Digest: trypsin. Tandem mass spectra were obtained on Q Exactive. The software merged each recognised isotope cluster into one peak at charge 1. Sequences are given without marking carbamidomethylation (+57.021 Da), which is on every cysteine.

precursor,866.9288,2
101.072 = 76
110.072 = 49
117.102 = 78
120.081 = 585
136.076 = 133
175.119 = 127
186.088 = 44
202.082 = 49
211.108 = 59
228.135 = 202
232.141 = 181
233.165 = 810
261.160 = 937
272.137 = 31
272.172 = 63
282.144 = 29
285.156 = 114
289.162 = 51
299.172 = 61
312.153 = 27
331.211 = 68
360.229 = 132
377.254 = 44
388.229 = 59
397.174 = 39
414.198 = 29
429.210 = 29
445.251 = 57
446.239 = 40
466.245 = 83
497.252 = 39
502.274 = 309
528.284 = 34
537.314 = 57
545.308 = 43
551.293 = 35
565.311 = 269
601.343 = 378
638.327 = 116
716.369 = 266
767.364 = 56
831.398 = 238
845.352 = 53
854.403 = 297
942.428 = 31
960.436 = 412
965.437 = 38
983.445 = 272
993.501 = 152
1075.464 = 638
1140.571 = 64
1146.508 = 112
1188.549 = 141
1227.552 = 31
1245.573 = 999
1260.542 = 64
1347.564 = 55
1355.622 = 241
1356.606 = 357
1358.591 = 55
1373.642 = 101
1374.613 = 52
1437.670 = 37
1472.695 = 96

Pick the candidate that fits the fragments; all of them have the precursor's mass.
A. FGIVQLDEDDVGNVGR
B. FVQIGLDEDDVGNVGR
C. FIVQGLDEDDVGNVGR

It is C, FIVQGLDEDDVGNVGR.

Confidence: 0.99
Peak labels:
ion	m/z
y1	175.12
y2	232.14
y3	331.21
y4	445.25
y5	502.27
y6	601.34
y7	716.37
y8	831.40
y9	960.44
y10	1075.46
y11	1188.55
y12	1245.57
y13	1373.64
y14	1472.70
b2	261.16
b3	360.23
b5	545.31
y9-H2O	942.43
y12-H2O	1227.55
y13-H2O	1355.62
y13-NH3	1356.61
b5-NH3	528.28
a2	233.17
internal QG	186.09
internal VQ	228.14
internal VQG	285.16
internal QGL	299.17
internal QGLD	414.20
immonium Q	101.07
immonium F	120.08